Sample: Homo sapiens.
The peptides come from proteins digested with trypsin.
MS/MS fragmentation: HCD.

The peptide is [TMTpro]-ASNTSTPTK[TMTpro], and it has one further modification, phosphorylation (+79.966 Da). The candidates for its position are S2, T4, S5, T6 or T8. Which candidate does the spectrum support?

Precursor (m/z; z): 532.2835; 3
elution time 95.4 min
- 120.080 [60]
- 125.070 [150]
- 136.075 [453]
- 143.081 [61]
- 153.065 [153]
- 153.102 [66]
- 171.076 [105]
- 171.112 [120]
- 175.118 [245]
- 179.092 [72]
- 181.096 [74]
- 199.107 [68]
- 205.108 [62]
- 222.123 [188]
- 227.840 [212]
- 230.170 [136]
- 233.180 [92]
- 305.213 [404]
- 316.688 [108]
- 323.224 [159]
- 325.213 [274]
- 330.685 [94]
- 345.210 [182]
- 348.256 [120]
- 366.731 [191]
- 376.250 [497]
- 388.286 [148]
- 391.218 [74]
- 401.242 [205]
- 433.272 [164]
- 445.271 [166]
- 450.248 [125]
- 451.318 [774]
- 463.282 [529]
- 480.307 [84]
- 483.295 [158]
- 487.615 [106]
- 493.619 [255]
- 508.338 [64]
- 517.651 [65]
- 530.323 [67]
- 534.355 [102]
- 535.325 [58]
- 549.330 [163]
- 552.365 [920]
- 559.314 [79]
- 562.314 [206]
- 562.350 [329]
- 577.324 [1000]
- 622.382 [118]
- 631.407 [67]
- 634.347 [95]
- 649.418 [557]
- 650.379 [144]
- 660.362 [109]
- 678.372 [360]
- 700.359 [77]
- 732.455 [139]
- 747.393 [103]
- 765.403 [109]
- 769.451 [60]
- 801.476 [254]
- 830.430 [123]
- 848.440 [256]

The evidence from b_5 at 765.403 and y_4 at 830.430 fits T6 and not S5. The site that agrees with b_4 at 678.372, b_5 at 765.403 and y_4 at 830.430 is T6 and not T4. Ion(s) y_3^2 at 325.213, y_2 at 552.365 and y_3 at 649.418: match for T6, no match for T8. Site: T6. Peptide: [TMTpro]-ASNTST[Phospho]PTK[TMTpro].

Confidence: 0.99
Assigned peaks: 171.11 (int(PT-CO)); 181.10 (int(PT-H2O)); 199.11 (int(PT)); 305.21 (whole tag); 325.21 (y_3^2); 348.26 (a_1); 366.73 (y_4-H3PO4^2); 376.25 (b_1); 445.27 (b_2-H2O); 451.32 (y_1); 463.28 (b_2); 534.36 (y_2-H2O); 549.33 (a_3); 552.37 (y_2); 559.31 (b_3-H2O); 577.32 (b_3); 631.41 (y_3-H2O); 649.42 (y_3); 650.38 (a_4); 660.36 (b_4-H2O); 678.37 (b_4); 732.46 (y_4-H3PO4); 747.39 (b_5-H2O); 765.40 (b_5); 830.43 (y_4); 848.44 (b_6-H3PO4)